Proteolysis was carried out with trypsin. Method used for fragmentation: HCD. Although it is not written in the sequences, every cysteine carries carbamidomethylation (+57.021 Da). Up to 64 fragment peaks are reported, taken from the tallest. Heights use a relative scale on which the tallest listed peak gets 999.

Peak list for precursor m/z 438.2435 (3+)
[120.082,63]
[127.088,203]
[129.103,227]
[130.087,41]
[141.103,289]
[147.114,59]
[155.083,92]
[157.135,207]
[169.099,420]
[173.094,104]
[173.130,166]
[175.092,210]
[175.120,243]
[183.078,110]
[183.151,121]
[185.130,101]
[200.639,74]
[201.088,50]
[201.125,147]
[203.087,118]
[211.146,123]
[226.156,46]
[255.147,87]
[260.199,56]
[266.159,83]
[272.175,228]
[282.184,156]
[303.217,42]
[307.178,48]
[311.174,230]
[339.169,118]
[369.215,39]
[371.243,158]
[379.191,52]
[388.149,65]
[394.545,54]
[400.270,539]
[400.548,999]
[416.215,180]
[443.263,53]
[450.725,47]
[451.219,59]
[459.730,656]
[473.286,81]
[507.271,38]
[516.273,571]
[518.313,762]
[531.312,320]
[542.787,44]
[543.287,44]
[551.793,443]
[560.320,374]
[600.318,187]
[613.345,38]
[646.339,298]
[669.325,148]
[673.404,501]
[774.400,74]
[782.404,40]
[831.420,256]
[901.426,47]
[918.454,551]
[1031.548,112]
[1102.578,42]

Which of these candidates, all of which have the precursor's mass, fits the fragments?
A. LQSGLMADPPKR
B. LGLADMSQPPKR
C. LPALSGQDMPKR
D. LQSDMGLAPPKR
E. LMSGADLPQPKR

Pick C, LPALSGQDMPKR. Per candidate, the matched b and y ions number 5 for A, 5 for B, 20 for C, 5 for D and 5 for E.

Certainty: 99%
Fragment annotation:
175.120 → y1
303.217 → y2
400.270 → y3
200.639 → y3 2+
531.312 → y4
266.159 → y4 2+
646.339 → y5
774.400 → y6
831.420 → y7
416.215 → y7 2+
918.454 → y8
459.730 → y8 2+
1031.548 → y9
516.273 → y9 2+
1102.578 → y10
551.793 → y10 2+
600.318 → y11 2+
400.548 → y11 3+
211.146 → b2
282.184 → b3
782.404 → b8
379.191 → y6-NH3 2+
901.426 → y8-NH3
450.725 → y8-H2O 2+
451.219 → y8-NH3 2+
507.271 → y9-H2O 2+
542.787 → y10-H2O 2+
183.151 → a2
141.103 → internal-PA-CO
157.135 → internal-AL-CO
169.099 → internal-PA
173.130 → internal-LS-CO
185.130 → internal-AL
201.125 → internal-LS
226.156 → internal-PK
369.215 → internal-PALS
388.149 → internal-SGQD
543.287 → y10-H2O 2+ iso1